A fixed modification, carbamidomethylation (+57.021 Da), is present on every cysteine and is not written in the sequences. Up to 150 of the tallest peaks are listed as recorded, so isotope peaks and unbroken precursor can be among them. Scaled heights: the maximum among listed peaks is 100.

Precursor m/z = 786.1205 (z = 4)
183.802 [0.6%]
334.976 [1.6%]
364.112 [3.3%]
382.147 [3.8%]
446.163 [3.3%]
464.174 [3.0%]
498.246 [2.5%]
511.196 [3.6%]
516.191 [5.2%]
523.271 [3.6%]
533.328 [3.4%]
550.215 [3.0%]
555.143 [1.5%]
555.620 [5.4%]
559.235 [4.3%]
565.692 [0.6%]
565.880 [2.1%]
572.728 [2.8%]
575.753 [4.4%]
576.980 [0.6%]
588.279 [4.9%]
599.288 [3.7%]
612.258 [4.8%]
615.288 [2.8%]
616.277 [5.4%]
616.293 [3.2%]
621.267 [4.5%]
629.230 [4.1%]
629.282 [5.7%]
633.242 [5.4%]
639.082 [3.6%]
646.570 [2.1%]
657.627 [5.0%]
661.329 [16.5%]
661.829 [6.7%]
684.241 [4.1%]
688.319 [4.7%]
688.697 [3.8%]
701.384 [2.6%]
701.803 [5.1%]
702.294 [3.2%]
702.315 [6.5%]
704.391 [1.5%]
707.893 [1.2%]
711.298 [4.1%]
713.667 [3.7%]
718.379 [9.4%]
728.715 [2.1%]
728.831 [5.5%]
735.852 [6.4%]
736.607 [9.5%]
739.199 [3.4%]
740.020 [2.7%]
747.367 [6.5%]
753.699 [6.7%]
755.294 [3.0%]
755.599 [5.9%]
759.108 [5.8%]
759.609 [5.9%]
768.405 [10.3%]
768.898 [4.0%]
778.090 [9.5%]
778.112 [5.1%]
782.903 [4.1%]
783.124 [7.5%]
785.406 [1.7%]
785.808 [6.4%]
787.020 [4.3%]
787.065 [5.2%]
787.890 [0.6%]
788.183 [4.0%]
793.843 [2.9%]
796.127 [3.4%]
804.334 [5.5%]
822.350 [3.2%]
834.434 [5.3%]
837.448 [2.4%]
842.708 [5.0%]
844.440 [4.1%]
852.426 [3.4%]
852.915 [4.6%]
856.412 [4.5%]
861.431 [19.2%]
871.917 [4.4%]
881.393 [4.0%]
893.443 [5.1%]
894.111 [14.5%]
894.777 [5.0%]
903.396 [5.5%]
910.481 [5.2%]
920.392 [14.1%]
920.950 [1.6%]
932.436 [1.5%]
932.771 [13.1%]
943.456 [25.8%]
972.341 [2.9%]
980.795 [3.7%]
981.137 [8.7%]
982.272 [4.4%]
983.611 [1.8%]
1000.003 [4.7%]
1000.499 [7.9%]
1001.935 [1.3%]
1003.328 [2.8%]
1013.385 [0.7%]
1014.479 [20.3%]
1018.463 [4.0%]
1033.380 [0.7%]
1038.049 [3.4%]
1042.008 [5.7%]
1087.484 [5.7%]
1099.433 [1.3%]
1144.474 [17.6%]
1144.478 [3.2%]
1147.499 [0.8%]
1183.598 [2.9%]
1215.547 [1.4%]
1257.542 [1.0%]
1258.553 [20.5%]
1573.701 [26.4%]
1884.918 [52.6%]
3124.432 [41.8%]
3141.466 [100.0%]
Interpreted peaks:
533.328	y5
661.329	y12++
768.405	y14++ +TL
555.620	y15+++ +E
861.431	y16++ +G
1884.918	y17 +Y
893.443	y24+++
980.795	y26+++ +FD
735.852	y26++++
464.174	b4
516.191	b9++
1144.474	b10 +L
1257.542	b11 +L
629.282	b11++
932.436	b25+++
837.448	y8-H2O
852.426	y16-H2O++
852.915	y16-NH3++
446.163	b4-H2O
1013.385	b9-H2O
701.803	b12-H2O++
702.294	b12-NH3++
3141.466	precursor
661.829	y12++ 13C
981.137	y26+++ 13C
Shortlist: {"NSFDPHM(ox)DALLYGETLSHQNANHSVSLK": "90%"}
Modified residues: oxidation on M7; Calculated mass: 3140.4622 Da; Explained intensity: 36%; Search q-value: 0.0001; Source protein: Vitamin B12-dependent ribonucleotide reductase (Amuc_1970, B2UNR7); Location: 354-381; Taxon: Akkermansia muciniphila; Residues whose order the peaks leave open: N1-S2, F3-D4, P5-A9, T15-L16, S17-H23, S24-V25, S26-K28

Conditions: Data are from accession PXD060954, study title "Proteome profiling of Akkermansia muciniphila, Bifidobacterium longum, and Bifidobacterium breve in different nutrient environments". The sample comes from Akkermansia muciniphila ATCC BAA-835. Experimental condition: strain: ATCC BAA-835; treatment: monoculture; medium: BHI base medium; material: cell pellet; time: 24 h. The proteins were cleaved with trypsin. Mass spectrometer: timsTOF Pro.